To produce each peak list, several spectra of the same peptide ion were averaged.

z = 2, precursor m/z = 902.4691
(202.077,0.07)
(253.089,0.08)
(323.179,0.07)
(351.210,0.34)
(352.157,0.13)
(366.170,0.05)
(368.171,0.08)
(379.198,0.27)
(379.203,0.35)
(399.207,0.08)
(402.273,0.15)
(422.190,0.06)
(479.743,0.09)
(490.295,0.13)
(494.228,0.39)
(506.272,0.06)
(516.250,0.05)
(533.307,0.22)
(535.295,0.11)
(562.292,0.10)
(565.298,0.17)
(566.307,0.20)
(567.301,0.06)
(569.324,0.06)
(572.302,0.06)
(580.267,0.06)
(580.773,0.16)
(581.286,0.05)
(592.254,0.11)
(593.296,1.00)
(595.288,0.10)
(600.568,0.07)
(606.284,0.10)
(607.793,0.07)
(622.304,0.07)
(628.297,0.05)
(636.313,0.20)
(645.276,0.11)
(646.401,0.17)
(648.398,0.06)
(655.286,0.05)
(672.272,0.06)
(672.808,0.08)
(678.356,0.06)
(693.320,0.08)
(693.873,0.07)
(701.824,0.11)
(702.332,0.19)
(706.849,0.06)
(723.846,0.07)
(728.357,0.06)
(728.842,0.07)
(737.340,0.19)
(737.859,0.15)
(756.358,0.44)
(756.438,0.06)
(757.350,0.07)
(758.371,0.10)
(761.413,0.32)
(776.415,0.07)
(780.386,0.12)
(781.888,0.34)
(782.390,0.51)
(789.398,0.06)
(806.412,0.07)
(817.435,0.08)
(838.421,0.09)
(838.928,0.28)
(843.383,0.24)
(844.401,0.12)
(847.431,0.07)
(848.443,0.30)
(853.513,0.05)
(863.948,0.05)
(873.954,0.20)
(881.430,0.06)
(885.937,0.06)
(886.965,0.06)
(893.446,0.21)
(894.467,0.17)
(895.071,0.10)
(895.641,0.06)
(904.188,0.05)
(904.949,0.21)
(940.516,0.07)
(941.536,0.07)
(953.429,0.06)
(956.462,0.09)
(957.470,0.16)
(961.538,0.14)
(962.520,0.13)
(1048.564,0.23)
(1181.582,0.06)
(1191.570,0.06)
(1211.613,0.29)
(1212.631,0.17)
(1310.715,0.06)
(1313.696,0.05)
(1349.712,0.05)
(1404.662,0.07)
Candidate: GALHDVYSLSDIMALAK [99%]
Formula: C80H130N20O25S
Intensity explained: 57%
Order taken from the database: L15-K17
Ion assignments:
253.089,int HD
351.210,a4
352.157,int HDV
366.170,int LHD
379.203,b4
402.273,y4
422.190,b8++
494.228,b5
516.250,y10-NH3++
533.307,y5
565.298,a6
593.296,b6
636.313,b12++
646.401,y6
701.824,b13++
702.332,b13++ isotope
728.357,b14-H2O++
737.340,b14++
756.358,b7
757.350,b7 isotope
761.413,y7
781.888,y14++
782.390,y14++ isotope
838.421,y15++
843.383,b8
848.443,y8
873.954,y16++
893.446,prec-H2O++
956.462,b9
961.538,y9
1048.564,y10
1211.613,y11
1212.631,y11 isotope
1310.715,y12

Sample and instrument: The biological material was derived from Zea mays. Fragmentation: CID.